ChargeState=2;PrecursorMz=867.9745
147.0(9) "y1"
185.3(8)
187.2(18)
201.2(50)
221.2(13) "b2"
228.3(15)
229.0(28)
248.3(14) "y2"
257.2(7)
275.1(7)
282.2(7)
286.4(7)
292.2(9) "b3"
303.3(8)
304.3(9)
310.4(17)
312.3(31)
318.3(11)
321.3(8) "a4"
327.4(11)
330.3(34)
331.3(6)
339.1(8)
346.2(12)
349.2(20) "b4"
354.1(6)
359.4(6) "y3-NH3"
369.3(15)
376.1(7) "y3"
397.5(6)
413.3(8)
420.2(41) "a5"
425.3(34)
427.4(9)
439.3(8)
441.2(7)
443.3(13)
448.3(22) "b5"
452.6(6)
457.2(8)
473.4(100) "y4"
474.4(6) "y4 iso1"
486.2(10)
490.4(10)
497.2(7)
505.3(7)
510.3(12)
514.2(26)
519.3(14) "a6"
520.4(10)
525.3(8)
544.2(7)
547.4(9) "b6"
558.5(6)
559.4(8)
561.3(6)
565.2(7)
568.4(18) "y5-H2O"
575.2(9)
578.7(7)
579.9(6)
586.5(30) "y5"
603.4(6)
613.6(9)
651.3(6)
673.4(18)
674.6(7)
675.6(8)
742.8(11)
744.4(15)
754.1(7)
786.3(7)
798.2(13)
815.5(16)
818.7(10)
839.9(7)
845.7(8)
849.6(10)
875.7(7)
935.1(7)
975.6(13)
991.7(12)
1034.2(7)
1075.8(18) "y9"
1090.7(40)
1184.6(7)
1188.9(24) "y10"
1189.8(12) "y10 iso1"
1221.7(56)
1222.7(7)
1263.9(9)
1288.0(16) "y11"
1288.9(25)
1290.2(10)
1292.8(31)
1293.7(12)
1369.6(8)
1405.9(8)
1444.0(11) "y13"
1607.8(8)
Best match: YGAGVVLNDFLLPQTK - high, 99%
Mods: none
Calculated monoisotopic mass: 1733.9352 Da
Mass error: -0.4 ppm
Backbone bonds with an ion: 11 of 15
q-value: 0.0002
Protein match: Outer membrane protein SlpA (slpA, Q9RRB6)
Protein's organism: Deinococcus radiodurans

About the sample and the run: The peptides result from digestion with trypsin. The data were collected using HCD fragmentation. Expect fragment mass errors of up to 0.5 m/z.